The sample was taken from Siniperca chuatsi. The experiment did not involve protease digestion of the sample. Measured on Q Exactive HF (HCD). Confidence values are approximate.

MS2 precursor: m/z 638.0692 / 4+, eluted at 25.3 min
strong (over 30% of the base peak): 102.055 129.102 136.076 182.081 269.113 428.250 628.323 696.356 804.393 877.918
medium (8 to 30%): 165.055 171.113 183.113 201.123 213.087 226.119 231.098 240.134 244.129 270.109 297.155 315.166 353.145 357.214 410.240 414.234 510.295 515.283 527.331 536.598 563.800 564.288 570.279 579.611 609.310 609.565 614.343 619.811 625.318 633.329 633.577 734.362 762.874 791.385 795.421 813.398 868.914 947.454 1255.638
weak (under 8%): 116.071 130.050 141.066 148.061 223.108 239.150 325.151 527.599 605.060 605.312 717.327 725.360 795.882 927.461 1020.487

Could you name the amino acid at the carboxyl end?
Tyrosine (Y)

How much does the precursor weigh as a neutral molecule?
2548.248 Da, found by subtracting 1.00728 from the m/z and multiplying the difference by 4.

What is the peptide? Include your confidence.
KQKQREEQAEPDGTEVADKISY
Probability correct: 99%

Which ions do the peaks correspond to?
  628.323 b10++
  877.918 b15++
  696.356 y6
  182.081 y1
  102.055 immonium E
  804.393 b14-H2O++
  428.250 ADKI internal
  269.113 y2
  136.076 immonium Y
  625.318 y5
  762.874 b13++
  813.398 b14++
  244.129 DK internal
  795.421 y7
  734.362 b12++
  868.914 b15-H2O++
  213.087 PD internal
  315.166 ADK internal
  1255.638 b10
  563.800 b9++
  201.123 IS internal
  270.109 PDG internal
  171.113 VA internal
  240.134 b2-NH3
  357.214 DKI internal
  510.295 y4
  619.811 b10-NH3++
  183.113 IS-H2O internal
  231.098 TE internal
  414.234 VADK internal
  927.461 b16++
  1020.487 b18++
  239.150 b2-H2O
  725.360 b12-H2O++

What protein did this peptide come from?
Fast skeletal muscle myosin heavy chain isoform 2 (G0YU49), residues 367 to 388 (not unique: other genes encoding it, 5).

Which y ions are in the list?
y1, y2, y4, y5, y6 and y7.

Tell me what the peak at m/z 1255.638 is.
The ion at m/z 1255.638 is b10, corresponding to the first 10 residues (KQKQREEQAE), charge 1+.

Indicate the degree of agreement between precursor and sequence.
Referenced to the computed m/z of 638.0674, the error is +2.8 ppm.